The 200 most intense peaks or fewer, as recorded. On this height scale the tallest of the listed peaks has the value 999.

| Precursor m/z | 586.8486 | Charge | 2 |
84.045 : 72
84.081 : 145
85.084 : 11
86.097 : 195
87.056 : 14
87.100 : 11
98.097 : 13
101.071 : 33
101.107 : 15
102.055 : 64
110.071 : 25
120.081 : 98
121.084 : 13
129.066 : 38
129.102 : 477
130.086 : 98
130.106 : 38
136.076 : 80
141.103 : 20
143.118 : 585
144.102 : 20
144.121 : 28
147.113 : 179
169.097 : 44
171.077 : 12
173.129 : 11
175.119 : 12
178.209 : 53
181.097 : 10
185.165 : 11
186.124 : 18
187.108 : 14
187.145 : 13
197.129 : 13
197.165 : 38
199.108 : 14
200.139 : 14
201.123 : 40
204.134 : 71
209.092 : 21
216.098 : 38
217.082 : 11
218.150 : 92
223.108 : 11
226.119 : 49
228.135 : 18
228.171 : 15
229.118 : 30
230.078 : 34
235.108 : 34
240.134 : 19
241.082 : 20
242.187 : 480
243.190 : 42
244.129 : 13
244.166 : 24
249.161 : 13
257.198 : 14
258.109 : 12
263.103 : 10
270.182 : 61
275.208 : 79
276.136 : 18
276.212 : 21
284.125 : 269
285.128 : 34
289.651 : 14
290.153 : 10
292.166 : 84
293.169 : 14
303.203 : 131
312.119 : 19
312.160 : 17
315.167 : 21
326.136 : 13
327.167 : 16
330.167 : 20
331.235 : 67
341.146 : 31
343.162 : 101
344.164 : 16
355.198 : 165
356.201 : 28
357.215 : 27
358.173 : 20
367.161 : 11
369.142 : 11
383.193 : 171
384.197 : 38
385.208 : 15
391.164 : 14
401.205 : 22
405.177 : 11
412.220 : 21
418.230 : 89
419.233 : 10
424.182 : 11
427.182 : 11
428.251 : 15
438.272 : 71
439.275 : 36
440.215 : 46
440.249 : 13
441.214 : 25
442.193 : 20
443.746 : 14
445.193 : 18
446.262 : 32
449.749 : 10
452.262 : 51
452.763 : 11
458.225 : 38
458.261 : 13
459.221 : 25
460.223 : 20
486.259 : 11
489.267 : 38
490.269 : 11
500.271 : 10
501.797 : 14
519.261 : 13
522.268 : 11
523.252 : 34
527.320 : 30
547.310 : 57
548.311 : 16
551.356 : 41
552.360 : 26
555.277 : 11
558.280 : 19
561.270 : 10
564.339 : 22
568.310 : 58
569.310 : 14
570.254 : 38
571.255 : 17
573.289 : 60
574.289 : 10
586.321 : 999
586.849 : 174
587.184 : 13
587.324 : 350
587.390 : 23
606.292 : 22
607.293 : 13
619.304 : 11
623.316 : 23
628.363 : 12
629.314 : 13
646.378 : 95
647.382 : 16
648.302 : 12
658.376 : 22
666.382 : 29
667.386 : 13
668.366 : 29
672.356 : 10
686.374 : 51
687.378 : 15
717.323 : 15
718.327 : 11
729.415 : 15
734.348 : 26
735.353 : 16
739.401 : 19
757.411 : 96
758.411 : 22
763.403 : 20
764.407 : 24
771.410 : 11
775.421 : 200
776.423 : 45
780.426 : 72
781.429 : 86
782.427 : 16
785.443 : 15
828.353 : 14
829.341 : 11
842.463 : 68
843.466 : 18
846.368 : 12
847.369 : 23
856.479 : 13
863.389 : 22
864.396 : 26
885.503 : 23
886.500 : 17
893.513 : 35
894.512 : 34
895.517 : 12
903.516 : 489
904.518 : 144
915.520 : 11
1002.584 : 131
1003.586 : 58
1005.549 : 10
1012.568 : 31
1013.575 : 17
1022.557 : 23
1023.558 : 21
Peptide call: KLDEIKN(deam)ALK
Chance of being right: 0.98
PTMs: deamidation on N7
Formula: C52H93N13O17
Mass error: +1.2 ppm
Share of listed intensity explained: 22%
Bond coverage: 6 of 9
Precursor neutral mass: 1171.683 Da
Residues whose order the peaks leave open: K1-L2, I5-K6, A8-L9
Peak identities: 84.045 E-H2O immonium; 84.081 K-NH3 immonium; 85.084 K-NH3 immonium 13C; 86.097 L/I immonium; 87.100 L/I immonium 13C; 101.107 a1+; 102.055 E immonium; 129.102 y1-H2O+; 130.086 y1-NH3+; 130.106 y1-H2O+ 13C; 147.113 y1+; 242.187 b2+; 243.190 b2+ 13C; 331.235 y3+; 357.215 b3+; 428.251 y4-H2O+; 446.262 y4+; 458.261 a4+; 486.259 b4+; 586.849 precursor++; 842.463 b7+; 843.466 b7+ 13C

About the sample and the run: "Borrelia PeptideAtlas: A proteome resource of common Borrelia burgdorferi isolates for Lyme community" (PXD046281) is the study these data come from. The sample was obtained from Borreliella burgdorferi. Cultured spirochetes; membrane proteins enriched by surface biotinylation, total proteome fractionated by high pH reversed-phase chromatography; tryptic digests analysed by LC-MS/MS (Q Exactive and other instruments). Conditions of this sample: run type: fraction series; strain: B31-5A4; extract: total proteome, high pH reversed-phase fractionation; fraction: fraction 1.